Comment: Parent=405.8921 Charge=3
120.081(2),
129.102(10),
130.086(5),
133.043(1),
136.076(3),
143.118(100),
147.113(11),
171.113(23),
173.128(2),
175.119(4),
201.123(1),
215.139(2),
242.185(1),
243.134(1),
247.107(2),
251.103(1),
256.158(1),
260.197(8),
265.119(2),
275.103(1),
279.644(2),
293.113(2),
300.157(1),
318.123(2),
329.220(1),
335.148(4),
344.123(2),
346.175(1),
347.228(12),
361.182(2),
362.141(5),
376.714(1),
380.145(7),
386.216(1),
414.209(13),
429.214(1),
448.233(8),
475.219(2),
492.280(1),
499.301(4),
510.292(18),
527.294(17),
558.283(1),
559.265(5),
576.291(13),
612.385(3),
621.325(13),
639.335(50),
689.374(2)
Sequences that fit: {"RAGQ(deam)LLQLC(cam)R": "95%"}
Explained intensity: 20% | Bond coverage: 6 of 9 | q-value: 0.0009 | From protein: Complement C3 (LOC127354389, A0A8C4HN87) | Protein positions: 1469-1478 | Measured neutral mass: 1214.654 Da | Order taken from the database: R1-Q4
Interpreted peaks: y1 175.119, y2 335.148, y3 448.233, y4 576.291, y5 689.374, b4 414.209, b5 527.294, y2-17 318.123, y4-18 558.283, y4-17 559.265, a4 386.216, a5 499.301, imm. C(cam) 133.043

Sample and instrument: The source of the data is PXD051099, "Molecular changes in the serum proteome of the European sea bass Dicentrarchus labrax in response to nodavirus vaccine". The sample comes from Dicentrarchus labrax. Experimental condition: material: blood serum. Enzymatic digestion was performed using trypsin. Instrument | Orbitrap Exploris 480.